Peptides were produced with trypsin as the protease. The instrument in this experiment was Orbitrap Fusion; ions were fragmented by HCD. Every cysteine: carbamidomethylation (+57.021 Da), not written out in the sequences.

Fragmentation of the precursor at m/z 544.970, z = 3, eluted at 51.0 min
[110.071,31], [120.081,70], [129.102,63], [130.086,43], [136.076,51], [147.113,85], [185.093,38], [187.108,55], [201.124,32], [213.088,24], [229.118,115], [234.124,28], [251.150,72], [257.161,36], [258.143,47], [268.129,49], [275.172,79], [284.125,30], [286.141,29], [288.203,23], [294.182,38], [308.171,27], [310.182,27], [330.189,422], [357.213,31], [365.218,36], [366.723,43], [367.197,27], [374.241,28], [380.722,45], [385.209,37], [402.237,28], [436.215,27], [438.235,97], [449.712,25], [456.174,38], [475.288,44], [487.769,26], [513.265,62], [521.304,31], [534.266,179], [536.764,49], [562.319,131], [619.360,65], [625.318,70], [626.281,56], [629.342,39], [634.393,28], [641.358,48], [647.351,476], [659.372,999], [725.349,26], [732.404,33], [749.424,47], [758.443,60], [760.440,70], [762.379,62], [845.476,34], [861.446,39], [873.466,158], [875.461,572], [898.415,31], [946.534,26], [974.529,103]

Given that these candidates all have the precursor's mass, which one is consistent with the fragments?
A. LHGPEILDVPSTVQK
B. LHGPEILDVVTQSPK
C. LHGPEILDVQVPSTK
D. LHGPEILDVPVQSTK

LHGPEILDVPSTVQK, labeled A. b and y ion matches: 19 for A, 15 for B, 15 for C and 16 for D.

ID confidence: near certain, 99%
Peaks accounted for:
mz,ion
110.071,H immonium
129.102,y1-H2O
130.086,y1-NH3
147.113,y1
185.093,internal PS
201.124,internal TV
229.118,internal LD
251.150,b2
257.161,y2-H2O
258.143,y2-NH3
268.129,internal PST-H2O
275.172,y2
284.125,internal GPE
286.141,internal PST
308.171,b3
330.189,y6++
357.213,y3-NH3
374.241,y3
380.722,b7++
385.209,internal VPST
438.235,b8++
475.288,y4
487.769,b9++
513.265,internal PSTVQ
534.266,b5
562.319,y5
619.360,a6
629.342,b6-H2O
641.358,y6-H2O
647.351,b6
659.372,y6
758.443,y7
760.440,b7
873.466,y8
875.461,b8
946.534,a9
974.529,b9